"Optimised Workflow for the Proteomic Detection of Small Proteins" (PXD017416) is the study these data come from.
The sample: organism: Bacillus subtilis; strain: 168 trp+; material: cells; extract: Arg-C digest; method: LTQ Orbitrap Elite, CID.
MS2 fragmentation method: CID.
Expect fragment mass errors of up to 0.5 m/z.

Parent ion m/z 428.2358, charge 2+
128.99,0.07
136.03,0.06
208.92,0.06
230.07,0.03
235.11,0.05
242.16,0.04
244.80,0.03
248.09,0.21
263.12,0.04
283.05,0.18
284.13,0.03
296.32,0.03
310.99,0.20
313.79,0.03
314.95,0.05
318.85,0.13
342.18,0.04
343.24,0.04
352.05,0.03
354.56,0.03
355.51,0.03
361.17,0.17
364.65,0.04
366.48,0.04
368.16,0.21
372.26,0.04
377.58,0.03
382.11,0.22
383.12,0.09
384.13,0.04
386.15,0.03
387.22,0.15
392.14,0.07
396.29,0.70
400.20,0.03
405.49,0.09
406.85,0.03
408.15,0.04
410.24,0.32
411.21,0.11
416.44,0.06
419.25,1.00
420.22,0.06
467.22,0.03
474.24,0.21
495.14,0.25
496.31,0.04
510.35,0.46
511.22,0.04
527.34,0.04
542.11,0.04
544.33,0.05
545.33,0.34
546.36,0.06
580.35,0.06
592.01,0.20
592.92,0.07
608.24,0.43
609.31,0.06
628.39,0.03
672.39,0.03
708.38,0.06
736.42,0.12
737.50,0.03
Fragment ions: y2 = 248.09, y3 = 361.17, y4 = 474.24, y5 = 545.33, b2 = 310.99, b3 = 382.11, b4 = 495.14, b5 = 608.24, b6 = 736.42, y2-H2O = 230.07, y3-H2O = 343.24, y5-H2O = 527.34, a2 = 283.05, a4 = 467.22, p-H2O^2 = 419.25, immonium Y = 136.03, b4 M+1 = 496.31, y5 M+1 = 546.36, b5 M+1 = 609.31, b6 M+1 = 737.50
First choice: M[Oxidation]YAIIKT
Assignment confidence: 99%
PTMs: oxidation on M1
Molecular formula: C39H66N8O11S
Share of listed intensity explained: 49%
Precursor neutral mass: 854.457 Da